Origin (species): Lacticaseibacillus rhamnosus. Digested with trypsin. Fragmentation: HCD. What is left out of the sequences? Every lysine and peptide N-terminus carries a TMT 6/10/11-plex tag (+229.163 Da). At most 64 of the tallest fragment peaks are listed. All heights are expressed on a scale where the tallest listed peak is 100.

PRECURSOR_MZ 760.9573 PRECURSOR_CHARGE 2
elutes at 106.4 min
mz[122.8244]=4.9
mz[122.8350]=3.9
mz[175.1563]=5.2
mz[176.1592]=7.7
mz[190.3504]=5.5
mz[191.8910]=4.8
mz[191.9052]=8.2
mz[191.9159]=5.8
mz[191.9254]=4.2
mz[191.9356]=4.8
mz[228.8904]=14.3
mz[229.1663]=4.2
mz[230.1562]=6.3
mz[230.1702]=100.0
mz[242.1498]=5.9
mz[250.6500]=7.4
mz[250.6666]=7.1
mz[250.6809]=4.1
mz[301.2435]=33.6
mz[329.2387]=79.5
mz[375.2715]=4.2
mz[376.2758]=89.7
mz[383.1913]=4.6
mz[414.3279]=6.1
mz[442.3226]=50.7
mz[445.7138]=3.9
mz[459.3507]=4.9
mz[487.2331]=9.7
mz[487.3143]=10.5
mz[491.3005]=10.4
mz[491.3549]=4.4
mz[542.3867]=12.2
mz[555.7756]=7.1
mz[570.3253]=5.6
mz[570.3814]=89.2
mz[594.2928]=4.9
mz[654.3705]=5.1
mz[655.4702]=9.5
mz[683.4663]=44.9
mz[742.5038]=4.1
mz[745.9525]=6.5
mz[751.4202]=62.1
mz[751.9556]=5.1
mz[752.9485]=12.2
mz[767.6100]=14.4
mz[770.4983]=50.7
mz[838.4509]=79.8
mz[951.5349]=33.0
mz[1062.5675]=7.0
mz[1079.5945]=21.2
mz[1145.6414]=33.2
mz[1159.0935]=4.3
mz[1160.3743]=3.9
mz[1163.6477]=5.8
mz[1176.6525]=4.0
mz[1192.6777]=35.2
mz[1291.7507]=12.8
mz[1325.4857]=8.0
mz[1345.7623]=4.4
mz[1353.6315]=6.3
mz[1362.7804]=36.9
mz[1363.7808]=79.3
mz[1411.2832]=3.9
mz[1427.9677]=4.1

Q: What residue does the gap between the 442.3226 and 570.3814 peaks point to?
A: gap=128.0588; residue=glutamine (Q); residue mass=128.0586

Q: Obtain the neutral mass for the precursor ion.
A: 1519.900 Da, from (m/z − 1.00728) × 2.

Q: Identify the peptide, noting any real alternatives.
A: VLQISPYDK [99%]

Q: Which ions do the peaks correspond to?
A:
- 376.2758: y1+
- 491.3005: y2+
- 654.3705: y3+
- 751.4202: y4+
- 838.4509: y5+
- 951.5349: y6+
- 1079.5945: y7+
- 1192.6777: y8+
- 329.2387: b1+
- 442.3226: b2+
- 570.3814: b3+
- 683.4663: b4+
- 770.4983: b5+
- 1145.6414: b8+
- 1062.5675: y7-NH3+
- 301.2435: a1+
- 414.3279: a2+
- 542.3867: a3+
- 655.4702: a4+
- 742.5038: a5+
- 751.9556: prec-H2O++
- 242.1498: LQ internal
- 230.1702: whole tag

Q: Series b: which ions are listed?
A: b1, b2, b3, b4, b5 and b8.

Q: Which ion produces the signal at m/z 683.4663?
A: m/z 683.4663 is due to b4+, that is, the first 4 residues (VLQI), charge 1+.